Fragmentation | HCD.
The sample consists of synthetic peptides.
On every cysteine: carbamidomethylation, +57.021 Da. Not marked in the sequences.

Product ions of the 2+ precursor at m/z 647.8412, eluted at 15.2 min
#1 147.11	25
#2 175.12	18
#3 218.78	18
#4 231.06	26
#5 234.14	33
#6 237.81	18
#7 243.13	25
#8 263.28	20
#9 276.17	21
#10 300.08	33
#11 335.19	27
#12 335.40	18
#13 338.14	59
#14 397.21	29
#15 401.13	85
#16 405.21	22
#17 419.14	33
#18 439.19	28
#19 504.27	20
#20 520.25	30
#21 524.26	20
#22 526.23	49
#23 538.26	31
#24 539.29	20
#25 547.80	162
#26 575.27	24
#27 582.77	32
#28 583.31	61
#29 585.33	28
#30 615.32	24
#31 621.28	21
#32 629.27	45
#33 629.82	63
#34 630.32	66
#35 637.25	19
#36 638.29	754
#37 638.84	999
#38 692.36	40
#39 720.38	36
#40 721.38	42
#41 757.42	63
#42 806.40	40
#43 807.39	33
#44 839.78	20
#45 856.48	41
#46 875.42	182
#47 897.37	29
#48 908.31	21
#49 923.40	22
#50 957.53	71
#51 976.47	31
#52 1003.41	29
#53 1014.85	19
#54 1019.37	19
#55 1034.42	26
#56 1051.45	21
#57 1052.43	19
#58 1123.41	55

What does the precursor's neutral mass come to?
1293.668 Da, where the mass equals 2 times (m/z − 1.00728).

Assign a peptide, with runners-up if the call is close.
EAHTVTAHLTSK 99%

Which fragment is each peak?
147.11  y1
234.14  y2
335.19  y3
338.14  b3
439.19  b4
520.25  b5-H2O
538.26  b5
539.29  y10-NH3(2+)
547.80  y10(2+)
583.31  y11(2+)
585.33  y5
638.84  prec-H2O(2+)
757.42  y7
856.48  y8
957.53  y9

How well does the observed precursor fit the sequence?
Computed m/z 647.8411, giving +0.1 ppm error.

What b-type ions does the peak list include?
b3, b4 and b5.

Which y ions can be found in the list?
y1, y2, y3, y5, y7, y8, y9, y10 and y11.

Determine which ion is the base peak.
The peak at m/z 638.84 is the ion prec-H2O(2+), which here means the whole peptide after loss of water.